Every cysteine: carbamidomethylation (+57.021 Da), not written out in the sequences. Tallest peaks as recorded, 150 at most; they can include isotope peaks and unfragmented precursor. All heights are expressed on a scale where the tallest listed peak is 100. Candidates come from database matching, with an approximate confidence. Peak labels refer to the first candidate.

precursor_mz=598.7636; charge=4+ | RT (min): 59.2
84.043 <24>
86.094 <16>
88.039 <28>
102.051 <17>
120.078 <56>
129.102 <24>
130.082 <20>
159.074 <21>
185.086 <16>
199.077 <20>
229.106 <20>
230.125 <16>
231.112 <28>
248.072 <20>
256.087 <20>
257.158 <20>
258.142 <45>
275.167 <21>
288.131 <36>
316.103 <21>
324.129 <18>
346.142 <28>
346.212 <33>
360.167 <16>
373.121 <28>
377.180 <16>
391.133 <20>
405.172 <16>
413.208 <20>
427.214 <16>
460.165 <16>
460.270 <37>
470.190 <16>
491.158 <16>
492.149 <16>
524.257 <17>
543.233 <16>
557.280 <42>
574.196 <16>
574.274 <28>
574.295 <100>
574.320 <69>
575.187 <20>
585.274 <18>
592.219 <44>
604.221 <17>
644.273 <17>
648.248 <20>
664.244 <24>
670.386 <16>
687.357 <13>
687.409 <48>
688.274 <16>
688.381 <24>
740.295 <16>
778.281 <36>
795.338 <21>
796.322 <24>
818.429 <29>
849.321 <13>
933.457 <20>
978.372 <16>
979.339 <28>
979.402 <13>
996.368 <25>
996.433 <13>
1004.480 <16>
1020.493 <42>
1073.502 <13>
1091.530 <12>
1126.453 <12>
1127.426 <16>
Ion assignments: 275.167 -> y2 +QK, 346.212 -> y3 +A, 460.270 -> y4 +N, 574.295 -> y5 +N, 687.357 -> y6 +I, 818.429 -> y7 +M, 933.457 -> y8 +D, 1020.493 -> y9 +S, 1091.530 -> y10 +A, 491.158 -> b4, 592.219 -> b5 +T, 796.322 -> b7 +FG, 996.368 -> b9 +AE, 129.102 -> y1-H2O, 130.082 -> y1-NH3, 258.142 -> y2-NH3, 557.280 -> y5-NH3, 1073.502 -> y10-H2O, 574.196 -> b5-H2O, 575.187 -> b5-NH3, 778.281 -> b7-H2O, 849.321 -> b8-H2O, 978.372 -> b9-H2O, 979.339 -> b9-NH3, 1126.453 -> b10-NH3, 360.167 -> internal DMI, 373.121 -> internal CET-H2O, 377.180 -> internal TFGA, 391.133 -> internal CET, 84.043 -> immonium E-H2O, 86.094 -> immonium L/I, 88.039 -> immonium D
Best hit: NSCETFGAEFSAASDMINNAQK, 50% / NSCETFGAEFSAASDMLNNAQK, 50%
The I/L forms fit the peaks equally well.
Neutral mass: 2391.025 Da

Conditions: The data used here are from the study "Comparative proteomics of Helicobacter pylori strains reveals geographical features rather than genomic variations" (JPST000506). Proteolytic enzyme: trypsin.